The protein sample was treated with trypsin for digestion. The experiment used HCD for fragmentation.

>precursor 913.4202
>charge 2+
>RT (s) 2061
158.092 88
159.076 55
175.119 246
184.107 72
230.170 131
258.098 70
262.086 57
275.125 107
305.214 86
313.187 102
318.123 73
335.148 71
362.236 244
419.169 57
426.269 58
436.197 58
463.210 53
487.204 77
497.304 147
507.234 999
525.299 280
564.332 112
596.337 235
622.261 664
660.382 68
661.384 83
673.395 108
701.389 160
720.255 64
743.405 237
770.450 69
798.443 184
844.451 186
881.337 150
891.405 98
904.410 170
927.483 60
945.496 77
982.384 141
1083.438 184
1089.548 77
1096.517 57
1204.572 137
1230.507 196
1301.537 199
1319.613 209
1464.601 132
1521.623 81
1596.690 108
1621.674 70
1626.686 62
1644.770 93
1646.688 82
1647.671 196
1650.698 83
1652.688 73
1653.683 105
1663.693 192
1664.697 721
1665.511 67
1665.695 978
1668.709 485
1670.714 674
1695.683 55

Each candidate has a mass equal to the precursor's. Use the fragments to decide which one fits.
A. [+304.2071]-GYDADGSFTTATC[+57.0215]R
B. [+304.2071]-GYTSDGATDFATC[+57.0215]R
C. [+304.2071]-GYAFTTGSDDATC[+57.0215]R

Choice C, [+304.2071]-GYAFTTGSDDATC[+57.0215]R. Compare the matched b and y ions: 9 for A, 9 for B and 20 for C.

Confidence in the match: 0.99
Peak assignments: y4 (507.234); y5 (622.261); b2 (525.299); y1 (175.119); b1 (362.236); b4 (743.405); b3 (596.337); b10 (1319.613); y12 (1301.537); y11 (1230.507); b5 (844.451); y10 (1083.438); precursor-H2O(2+) (904.410); y8 (881.337); a2 (497.304); y9 (982.384); b9 (1204.572); y13 (1464.601); y1-NH3 (158.092); cleaved tag (305.214); b6 (945.496); b8 (1089.548); y2-NH3 (318.123); y2 (335.148); y6-NH3 (720.255); b6-H2O (927.483); y3 (436.197); TC[+57.0215] internal (262.086); y3-NH3 (419.169); TG internal (159.076)